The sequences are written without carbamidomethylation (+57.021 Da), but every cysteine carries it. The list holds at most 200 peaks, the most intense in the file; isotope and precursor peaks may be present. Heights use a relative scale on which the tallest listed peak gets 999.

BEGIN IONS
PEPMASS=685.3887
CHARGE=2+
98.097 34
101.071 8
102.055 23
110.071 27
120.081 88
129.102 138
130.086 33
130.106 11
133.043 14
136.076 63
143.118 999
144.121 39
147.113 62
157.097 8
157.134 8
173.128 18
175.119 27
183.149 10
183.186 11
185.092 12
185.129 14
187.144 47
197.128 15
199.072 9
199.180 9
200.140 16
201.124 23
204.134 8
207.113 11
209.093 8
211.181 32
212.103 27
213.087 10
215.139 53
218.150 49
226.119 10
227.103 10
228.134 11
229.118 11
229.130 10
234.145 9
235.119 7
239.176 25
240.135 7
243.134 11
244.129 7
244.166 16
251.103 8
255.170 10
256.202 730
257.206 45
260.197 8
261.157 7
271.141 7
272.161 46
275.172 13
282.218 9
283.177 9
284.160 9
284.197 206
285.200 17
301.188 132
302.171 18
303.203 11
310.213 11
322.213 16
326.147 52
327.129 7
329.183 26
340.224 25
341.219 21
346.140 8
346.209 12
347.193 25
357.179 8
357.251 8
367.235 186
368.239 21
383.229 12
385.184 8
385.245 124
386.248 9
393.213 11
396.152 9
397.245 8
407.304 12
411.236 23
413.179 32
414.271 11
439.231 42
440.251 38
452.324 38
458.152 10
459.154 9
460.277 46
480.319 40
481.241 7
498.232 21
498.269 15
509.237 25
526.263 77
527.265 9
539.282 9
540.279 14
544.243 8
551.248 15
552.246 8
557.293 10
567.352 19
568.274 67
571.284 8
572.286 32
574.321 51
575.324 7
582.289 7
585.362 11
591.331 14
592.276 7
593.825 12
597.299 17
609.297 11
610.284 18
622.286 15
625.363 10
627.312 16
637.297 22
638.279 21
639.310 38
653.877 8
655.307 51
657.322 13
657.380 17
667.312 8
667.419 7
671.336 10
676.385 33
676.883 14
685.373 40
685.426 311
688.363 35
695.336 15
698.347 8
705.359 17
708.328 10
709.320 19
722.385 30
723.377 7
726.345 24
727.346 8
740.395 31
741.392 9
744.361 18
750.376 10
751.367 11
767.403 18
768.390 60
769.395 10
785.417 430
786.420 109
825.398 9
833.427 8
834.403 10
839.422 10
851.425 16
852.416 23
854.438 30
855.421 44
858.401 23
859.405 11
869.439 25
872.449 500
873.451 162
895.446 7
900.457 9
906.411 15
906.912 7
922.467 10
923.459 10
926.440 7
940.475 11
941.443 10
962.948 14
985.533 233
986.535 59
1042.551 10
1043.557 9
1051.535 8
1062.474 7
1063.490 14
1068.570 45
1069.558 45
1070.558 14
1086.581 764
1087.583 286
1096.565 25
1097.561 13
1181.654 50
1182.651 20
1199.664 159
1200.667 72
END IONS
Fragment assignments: none made
Possible sequences: unassigned
Neutral mass: 1368.763 Da

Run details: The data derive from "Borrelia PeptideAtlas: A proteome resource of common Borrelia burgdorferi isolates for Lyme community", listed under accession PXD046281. organism=Borreliella burgdorferi. Sample conditions: run type: fraction series; strain: B31-5A4; extract: total proteome, high pH reversed-phase fractionation; fraction: fraction 4.